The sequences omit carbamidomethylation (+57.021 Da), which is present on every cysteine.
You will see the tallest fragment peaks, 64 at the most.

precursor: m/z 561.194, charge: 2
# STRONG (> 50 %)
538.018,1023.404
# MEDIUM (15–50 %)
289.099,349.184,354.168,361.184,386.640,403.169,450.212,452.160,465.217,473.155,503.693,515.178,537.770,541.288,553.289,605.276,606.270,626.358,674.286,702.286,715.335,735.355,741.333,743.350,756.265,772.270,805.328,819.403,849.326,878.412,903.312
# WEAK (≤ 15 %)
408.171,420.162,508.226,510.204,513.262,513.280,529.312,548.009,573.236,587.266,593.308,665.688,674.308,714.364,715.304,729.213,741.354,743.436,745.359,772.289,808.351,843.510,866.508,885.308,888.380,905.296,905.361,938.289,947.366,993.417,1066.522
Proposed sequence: SMMS(+79.97)PM(+15.99)ADR
Estimated confidence: confident
Intensity explained: 19%
Protein match: Protein SON (SON, P18583)
Location: 1073-1081
Protein's organism: Homo sapiens
Measured neutral mass: 1120.373 Da
Order not fixed by the main ion series: S1-M2, A7-R9
Annotation:
- y3, 361.184
- y6++, 386.640
- y7-H3PO4++, 403.169
- y7-CH4SO++, 420.162
- y7++, 452.160
- y4, 508.226
- y5-H2O, 587.266
- y5, 605.276
- y6, 772.270
- y7-H3PO4, 805.328
- y7-H2O, 885.308
- y7, 903.312

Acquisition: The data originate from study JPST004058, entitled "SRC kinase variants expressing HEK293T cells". Taxon: Homo sapiens. Cleaved with trypsin.